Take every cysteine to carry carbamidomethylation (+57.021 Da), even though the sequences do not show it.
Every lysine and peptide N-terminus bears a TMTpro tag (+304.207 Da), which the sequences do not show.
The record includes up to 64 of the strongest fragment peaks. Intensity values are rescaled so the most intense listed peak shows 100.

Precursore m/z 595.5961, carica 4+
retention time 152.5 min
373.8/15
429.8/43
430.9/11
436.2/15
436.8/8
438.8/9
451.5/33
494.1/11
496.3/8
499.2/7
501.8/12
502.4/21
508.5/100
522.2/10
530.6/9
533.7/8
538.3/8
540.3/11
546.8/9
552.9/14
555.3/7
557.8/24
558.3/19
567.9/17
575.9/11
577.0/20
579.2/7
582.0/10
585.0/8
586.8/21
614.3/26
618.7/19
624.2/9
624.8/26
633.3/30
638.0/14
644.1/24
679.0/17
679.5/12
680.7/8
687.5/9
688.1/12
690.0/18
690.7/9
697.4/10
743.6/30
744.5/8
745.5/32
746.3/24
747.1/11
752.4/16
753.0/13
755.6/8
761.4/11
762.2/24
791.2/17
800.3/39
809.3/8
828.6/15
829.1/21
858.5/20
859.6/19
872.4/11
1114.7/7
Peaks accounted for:
- y1 +K, 451.5
- y2 +G, 508.5
- y8 2+, 577.0
- y9 2+ +I, 633.3
- y10 2+ +Q, 697.4
- y11 2+ +Q, 761.4
- b4, 745.5
- b5 +L, 858.5
- b7 +QQ, 1114.7
- b9 2+ +IE, 679.0
- b10 2+ +E, 743.6
- b11 2+ +L, 800.3
- b12 2+ +G, 828.6
- b13 2+ +S, 872.4
- y12-H2O 2+, 809.3
- b11-H2O 2+, 791.2
Proposed peptide: IDVLLQQIEELGSEGK (confident)
Modifications: only the fixed ones | Chemical formula: C93[13C]14H181N21[15N]4O34 | Theoretical neutral mass: 2378.3554 Da | Precursor mass error: -0.0 ppm | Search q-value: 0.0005 | Source protein: Luc7-like protein 3 (Luc7l3, Q5SUF2) | Organism: Mus musculus | Measured neutral mass: 2378.355 Da

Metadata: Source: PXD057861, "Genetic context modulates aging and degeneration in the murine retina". The sample derives from Mus musculus. Digestion enzyme: trypsin. The fragmentation method was CID, and the measurements were made on Orbitrap Eclipse. Fragments were measured at unit resolution, so match them within 0.5 m/z.